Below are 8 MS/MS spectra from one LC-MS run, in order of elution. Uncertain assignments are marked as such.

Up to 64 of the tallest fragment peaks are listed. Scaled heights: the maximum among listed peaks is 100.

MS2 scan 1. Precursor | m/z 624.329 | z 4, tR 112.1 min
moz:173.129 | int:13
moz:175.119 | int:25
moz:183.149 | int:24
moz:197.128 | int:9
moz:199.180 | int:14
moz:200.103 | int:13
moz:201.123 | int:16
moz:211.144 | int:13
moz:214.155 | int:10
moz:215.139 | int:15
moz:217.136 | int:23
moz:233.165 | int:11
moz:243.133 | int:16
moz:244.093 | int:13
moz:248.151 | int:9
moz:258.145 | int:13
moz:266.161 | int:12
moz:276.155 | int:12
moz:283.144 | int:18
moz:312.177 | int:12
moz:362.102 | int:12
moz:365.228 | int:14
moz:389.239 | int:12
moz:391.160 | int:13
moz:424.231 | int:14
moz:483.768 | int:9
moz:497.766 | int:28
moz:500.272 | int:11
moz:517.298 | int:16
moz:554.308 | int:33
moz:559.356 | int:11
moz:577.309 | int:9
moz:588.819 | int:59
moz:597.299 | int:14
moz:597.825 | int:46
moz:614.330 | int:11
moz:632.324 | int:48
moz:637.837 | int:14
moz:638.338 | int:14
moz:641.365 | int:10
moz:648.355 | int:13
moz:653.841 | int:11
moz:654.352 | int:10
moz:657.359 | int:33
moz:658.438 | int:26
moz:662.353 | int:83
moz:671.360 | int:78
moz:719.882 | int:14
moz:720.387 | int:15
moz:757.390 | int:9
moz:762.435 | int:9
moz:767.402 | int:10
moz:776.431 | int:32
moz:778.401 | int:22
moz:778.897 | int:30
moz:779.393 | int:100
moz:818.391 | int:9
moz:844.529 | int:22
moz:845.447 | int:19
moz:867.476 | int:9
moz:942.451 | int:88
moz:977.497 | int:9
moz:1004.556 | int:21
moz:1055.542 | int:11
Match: HKVPFTHFLSFPLYFDQLEK isolated at M+1 - 99%
Species: Nematostella vectensis
Stretches of unproven order: H1-K2, P4-H7, E19-K20
Marked peaks: 173.129 is int. LS-CO; 183.149 is int. PL-CO; 197.128 is int. VP; 201.123 is int. LS; 211.144 is int. PL; 215.139 is int. LE-CO; 243.133 is int. LE; 244.093 is int. DQ; 248.151 is b2-H2O; 258.145 is y2-H2O; 266.161 is b2; 276.155 is y2; 365.228 is b3; 389.239 is y3; 391.160 is int. FDQ; 424.231 is b7^2; 497.766 is b8^2; 500.272 is y4-NH3; 517.298 is y4; 554.308 is b9^2; 588.819 is b10-H2O^2; 597.825 is b10^2; 632.324 is y5; 662.353 is b11-H2O^2; 671.360 is b11^2; 719.882 is b12^2; 720.387 is b12^2 13C; 776.431 is b13^2; 779.393 is y6; 942.451 is y7; 977.497 is b8-NH3; 1055.542 is y8

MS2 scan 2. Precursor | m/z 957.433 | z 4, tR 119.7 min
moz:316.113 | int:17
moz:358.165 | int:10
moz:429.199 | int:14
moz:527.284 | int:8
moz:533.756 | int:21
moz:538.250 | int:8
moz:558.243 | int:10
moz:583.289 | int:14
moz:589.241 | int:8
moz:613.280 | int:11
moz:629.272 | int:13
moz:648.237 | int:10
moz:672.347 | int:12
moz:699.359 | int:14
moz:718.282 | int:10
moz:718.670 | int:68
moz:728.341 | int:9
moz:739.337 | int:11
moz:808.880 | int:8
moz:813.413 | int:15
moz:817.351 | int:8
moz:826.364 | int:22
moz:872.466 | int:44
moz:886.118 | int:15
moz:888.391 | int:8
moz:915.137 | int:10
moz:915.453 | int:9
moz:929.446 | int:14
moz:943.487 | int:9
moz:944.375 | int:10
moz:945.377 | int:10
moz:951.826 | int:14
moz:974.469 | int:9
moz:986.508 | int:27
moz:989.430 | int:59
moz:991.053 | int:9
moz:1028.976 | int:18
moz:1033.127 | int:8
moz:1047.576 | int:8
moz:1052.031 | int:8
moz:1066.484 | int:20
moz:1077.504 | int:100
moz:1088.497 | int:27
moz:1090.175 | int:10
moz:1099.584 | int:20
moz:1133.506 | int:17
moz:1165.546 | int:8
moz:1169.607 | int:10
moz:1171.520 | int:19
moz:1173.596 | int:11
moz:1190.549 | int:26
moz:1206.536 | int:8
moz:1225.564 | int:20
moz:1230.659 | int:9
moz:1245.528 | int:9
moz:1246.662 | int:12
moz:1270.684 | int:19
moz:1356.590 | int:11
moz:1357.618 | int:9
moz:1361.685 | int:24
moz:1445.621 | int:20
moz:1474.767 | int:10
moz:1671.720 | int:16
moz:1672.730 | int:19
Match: AEIDEAVEC[Carbamidomethyl]AKNDPEPPLDDLFMHVYSGGTYADR isolated at M+2 - 90%
Species: Nematostella vectensis
Stretches of unproven order: A1-D4, E8-D13, P14-E15, P17-D20, L21-F22, G28-R34
Marked peaks: 316.113 is int. DEA; 429.199 is b4; 538.250 is int. PPLDD; 558.243 is b5; 613.280 is y11^2; 629.272 is b6; 718.670 is y19^3; 728.341 is b7; 739.337 is y7; 808.880 is y14^2; 826.364 is y8; 989.430 is y9; 1028.976 is y18^2; 1033.127 is y27^3; 1077.504 is y19^2; 1088.497 is y10; 1133.506 is y20-NH3^2; 1190.549 is y21^2; 1225.564 is y11; 1356.590 is y12; 1445.621 is b13; 1671.720 is b15; 1672.730 is b15 13C

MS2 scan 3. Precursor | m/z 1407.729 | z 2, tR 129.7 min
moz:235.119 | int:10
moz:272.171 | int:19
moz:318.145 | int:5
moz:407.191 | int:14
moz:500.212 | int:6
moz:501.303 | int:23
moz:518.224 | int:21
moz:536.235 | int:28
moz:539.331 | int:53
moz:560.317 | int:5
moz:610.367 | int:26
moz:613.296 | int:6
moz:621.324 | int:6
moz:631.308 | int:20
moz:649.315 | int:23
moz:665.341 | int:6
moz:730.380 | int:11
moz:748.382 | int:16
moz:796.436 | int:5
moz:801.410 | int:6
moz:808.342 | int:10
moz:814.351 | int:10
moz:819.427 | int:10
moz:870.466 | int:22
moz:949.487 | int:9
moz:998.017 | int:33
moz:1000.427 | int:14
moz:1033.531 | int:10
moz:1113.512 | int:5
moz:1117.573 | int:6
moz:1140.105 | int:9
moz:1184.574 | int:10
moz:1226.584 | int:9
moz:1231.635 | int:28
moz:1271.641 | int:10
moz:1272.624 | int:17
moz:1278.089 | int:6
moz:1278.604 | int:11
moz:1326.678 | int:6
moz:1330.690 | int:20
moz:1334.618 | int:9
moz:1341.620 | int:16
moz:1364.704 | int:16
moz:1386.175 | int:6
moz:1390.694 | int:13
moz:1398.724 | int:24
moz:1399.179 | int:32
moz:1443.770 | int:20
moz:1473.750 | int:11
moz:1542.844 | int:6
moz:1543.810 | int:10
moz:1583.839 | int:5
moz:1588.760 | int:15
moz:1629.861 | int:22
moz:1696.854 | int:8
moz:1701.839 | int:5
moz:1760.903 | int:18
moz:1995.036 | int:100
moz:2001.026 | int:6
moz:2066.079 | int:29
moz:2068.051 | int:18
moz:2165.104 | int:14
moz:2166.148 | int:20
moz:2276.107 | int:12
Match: STFAEIVAPHMSVLVNGTYWAPGLPR isolated at M+1 - 99%
Species: Nematostella vectensis
Stretches of unproven order: S1-A4, G17-Y19, P22-L24, P25-R26
Marked peaks: 235.119 is int. PH; 272.171 is y2; 318.145 is b3-H2O; 407.191 is b4; 518.224 is b5-H2O; 536.235 is b5; 539.331 is y5; 610.367 is y6; 621.324 is a6; 631.308 is b6-H2O; 649.315 is b6; 665.341 is int. PHMSVL; 730.380 is b7-H2O; 748.382 is b7; 796.436 is y7; 801.410 is b8-H2O; 819.427 is b8; 949.487 is y17^2; 998.017 is y18^2; 1033.531 is y19^2; 1117.573 is y10; 1184.574 is b11; 1231.635 is y11; 1271.641 is b24^2; 1330.690 is y12; 1398.724 is precursor-NH3^2; 1443.770 is y13; 1542.844 is y14; 1629.861 is y15; 1696.854 is b16; 1760.903 is y16; 1995.036 is y18; 2066.079 is y19; 2165.104 is y20

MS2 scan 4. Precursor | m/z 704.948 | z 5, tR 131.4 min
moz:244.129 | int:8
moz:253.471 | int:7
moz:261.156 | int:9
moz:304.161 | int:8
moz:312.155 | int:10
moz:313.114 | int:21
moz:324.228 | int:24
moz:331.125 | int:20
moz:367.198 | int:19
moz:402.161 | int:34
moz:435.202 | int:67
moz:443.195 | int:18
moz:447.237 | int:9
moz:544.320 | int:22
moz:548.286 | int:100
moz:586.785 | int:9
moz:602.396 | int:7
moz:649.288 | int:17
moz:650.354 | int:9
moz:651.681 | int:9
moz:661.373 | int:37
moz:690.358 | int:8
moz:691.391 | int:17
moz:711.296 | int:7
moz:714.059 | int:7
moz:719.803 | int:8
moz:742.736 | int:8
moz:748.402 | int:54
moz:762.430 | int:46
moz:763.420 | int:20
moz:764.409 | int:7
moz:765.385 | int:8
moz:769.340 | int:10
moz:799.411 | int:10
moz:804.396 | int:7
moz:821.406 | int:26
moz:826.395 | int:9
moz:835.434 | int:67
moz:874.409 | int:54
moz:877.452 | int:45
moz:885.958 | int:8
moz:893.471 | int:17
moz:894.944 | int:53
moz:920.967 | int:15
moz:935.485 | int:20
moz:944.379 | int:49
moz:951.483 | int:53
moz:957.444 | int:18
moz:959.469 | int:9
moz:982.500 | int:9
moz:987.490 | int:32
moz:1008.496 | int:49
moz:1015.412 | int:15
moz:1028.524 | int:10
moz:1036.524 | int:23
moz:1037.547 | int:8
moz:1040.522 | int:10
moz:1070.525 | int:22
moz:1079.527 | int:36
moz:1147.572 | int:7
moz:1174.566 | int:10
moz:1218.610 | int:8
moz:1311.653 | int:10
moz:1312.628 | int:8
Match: KLADQC[Carbamidomethyl]TGLQGFLIFHSFGGGTGSGFSSLLMER isolated at M+2 - 80%; KLADQC[Carbamidomethyl]TGLQ[Deamidated]GFLIFHSFGGGTGSGFSSLLMER isolated at M+1 - 10%
Marked peaks for the first candidate: 304.161 is y2; 435.202 is y3; 548.286 is y4; 586.785 is b11^2; 661.373 is y5; 748.402 is y6; 764.409 is b14-H2O^2; 835.434 is y7; 874.409 is b8; 982.500 is y8; 987.490 is b9

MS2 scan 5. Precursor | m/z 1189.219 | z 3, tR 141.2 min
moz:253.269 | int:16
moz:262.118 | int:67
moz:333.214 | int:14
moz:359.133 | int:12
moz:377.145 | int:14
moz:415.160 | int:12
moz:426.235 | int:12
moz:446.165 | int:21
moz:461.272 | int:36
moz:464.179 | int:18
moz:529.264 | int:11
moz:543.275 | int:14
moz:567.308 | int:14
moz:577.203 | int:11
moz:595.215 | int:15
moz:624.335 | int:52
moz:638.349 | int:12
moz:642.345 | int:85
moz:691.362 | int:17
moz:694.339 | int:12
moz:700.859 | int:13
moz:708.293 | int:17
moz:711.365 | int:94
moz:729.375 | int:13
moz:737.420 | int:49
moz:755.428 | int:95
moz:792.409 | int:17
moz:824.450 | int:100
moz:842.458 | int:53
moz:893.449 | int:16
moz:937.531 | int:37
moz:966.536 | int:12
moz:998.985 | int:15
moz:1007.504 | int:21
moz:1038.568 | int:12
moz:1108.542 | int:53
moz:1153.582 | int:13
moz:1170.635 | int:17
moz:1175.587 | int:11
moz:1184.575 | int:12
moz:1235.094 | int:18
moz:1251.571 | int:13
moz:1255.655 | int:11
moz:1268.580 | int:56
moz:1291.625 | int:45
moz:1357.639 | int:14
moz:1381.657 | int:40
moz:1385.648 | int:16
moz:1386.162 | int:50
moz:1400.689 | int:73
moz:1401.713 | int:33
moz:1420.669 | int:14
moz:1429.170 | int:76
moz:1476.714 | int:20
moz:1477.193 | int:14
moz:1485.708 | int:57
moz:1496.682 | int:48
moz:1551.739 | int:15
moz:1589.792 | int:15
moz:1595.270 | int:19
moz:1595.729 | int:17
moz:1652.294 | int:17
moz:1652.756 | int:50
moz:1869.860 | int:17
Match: NFDSMLSGMLTEEIKDSGIDLC[Carbamidomethyl]TNTTTEQVSK isolated at M+1 - 99%
Species: Nematostella vectensis
Stretches of unproven order: N1-F2, G8-M9, E12-I14, K15-I19, T27-E28, V30-K32
Marked peaks: 262.118 is b2; 333.214 is y3; 359.133 is b3-H2O; 377.145 is b3; 446.165 is b4-H2O; 461.272 is y4; 464.179 is b4; 577.203 is b5-H2O; 595.215 is b5; 691.362 is y6; 708.293 is b6; 792.409 is y7; 893.449 is y8; 998.985 is y18^2; 1007.504 is y9; 1108.542 is y10; 1184.575 is y21^2; 1235.094 is y22^2; 1251.571 is y11-NH3; 1268.580 is y11; 1291.625 is y23^2; 1381.657 is y12; 1385.648 is y25^2; 1420.669 is y26-NH3^2; 1429.170 is y26^2; 1476.714 is y27-H2O^2; 1477.193 is y27-NH3^2; 1485.708 is y27^2; 1496.682 is y13; 1652.294 is y30^2

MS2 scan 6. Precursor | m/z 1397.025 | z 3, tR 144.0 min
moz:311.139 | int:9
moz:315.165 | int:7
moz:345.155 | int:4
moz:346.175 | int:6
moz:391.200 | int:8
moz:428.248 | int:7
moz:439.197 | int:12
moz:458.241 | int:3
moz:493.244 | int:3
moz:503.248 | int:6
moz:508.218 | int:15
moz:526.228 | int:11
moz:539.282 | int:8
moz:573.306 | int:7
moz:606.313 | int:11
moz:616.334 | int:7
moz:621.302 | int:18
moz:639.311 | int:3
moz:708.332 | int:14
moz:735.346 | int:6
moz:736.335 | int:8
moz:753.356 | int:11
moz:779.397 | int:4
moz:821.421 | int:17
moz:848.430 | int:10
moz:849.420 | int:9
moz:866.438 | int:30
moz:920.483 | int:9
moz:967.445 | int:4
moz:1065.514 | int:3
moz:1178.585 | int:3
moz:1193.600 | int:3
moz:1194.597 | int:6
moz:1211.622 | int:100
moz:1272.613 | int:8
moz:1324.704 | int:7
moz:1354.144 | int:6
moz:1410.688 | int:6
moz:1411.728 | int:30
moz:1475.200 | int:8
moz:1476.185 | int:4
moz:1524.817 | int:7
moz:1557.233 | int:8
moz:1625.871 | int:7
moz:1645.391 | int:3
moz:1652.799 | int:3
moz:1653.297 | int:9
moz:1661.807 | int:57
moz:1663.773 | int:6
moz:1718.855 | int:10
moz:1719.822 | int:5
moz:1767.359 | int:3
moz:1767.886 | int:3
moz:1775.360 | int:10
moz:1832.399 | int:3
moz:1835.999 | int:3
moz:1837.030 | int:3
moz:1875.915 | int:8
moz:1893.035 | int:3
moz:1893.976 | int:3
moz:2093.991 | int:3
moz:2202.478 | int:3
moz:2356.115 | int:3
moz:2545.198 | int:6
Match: YFQSINIPLYELYGMSEC[Carbamidomethyl]SGPLTISIPGHVLSGSC[Carbamidomethyl]GIK isolated at M+1 - 99%
Species: Nematostella vectensis
Stretches of unproven order: Y1-F2, P8-Y10, G14-M15, S16-S19, P21-L22, P27-H29, G33-K38
Marked peaks: 311.139 is b2; 315.165 is int. SIN; 428.248 is int. SINI; 439.197 is b3; 503.248 is int. PLYE; 508.218 is b4-H2O; 526.228 is b4; 606.313 is y12^2; 616.334 is int. PLYEL; 621.302 is y6; 639.311 is b5; 708.332 is y7; 735.346 is b6-H2O; 736.335 is b6-NH3; 753.356 is b6; 779.397 is int. PLYELY; 821.421 is y8; 848.430 is b7-H2O; 849.420 is b7-NH3; 866.438 is b7; 920.483 is y9; 1178.585 is y23^2; 1193.600 is y12-H2O; 1194.597 is y12-NH3; 1211.622 is y12; 1272.613 is y25^2; 1324.704 is y13; 1354.144 is y26^2; 1410.688 is y27^2; 1411.728 is y14; 1475.200 is y28^2; 1524.817 is y15; 1625.871 is y16; 1652.799 is y31-H2O^2; 1653.297 is y31-NH3^2; 1661.807 is y31^2; 1775.360 is y33^2; 1835.999 is y18; 1893.035 is y19

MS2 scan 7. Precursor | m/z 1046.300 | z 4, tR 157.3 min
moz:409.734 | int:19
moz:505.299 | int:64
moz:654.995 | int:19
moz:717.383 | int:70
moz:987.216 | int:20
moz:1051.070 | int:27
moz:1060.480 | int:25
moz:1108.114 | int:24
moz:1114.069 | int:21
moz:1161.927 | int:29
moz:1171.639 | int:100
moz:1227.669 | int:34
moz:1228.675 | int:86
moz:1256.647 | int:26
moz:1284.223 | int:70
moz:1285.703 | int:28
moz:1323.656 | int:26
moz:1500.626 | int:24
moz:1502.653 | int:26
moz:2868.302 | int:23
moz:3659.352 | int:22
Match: TLEAGLIPFRDFASLHLFALQLLINYYNNDPDTKEK isolated at M+2 - 55%
Marked peaks: 505.299 is y4; 717.383 is y6; 1060.480 is y9; 1227.669 is b22^2; 1284.223 is b23^2

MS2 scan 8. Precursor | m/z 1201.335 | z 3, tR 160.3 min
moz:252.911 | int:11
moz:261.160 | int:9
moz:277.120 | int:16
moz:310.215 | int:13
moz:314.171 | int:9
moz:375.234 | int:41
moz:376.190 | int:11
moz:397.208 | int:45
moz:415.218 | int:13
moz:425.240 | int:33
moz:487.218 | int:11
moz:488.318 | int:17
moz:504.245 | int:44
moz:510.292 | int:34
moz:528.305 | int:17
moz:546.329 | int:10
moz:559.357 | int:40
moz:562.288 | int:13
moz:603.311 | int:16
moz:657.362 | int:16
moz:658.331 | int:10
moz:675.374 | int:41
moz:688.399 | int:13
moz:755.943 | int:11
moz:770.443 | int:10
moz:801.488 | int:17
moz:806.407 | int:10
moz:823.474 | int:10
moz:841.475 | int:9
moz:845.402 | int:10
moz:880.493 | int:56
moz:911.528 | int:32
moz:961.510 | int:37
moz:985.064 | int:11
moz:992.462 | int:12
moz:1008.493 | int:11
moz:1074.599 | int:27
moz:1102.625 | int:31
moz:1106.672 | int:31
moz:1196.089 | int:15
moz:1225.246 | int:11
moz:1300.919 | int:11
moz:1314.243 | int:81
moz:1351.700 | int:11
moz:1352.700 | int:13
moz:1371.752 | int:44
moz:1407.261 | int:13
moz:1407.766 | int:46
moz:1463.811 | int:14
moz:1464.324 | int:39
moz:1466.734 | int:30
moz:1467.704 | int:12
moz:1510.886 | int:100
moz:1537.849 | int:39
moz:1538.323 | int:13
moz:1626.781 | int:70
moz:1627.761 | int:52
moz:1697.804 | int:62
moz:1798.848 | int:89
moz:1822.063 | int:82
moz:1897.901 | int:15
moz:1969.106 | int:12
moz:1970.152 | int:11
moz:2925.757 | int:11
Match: AEITLFLADPVLDYAFPTLPGHILIGPVNIQPR isolated at M+1 - 90%
Species: Nematostella vectensis
Stretches of unproven order: A1-I3, P10-A15, P17-L19, P20-I23, P27-R33
Marked peaks: 261.160 is int. LF; 310.215 is int. PVL; 314.171 is b3; 397.208 is b4-H2O; 415.218 is b4; 425.240 is int. DPVL; 510.292 is b5-H2O; 528.305 is b5; 657.362 is b6-H2O; 675.374 is b6; 755.943 is y14^2; 770.443 is b7-H2O; 823.474 is y7; 841.475 is b8-H2O; 880.493 is y8; 911.528 is y17^2; 985.064 is y18^2; 1106.672 is y10; 1314.243 is y24^2; 1371.752 is y25^2; 1407.261 is y26^2; 1407.766 is y26^2 13C; 1463.811 is y27^2; 1464.324 is y27^2 13C; 1510.886 is y14; 1822.063 is y17; 1969.106 is y18

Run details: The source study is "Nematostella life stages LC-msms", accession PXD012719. Species sampled: Nematostella vectensis. Digestion was done with trypsin. The spectra come from Q Exactive, and fragmentation was by HCD.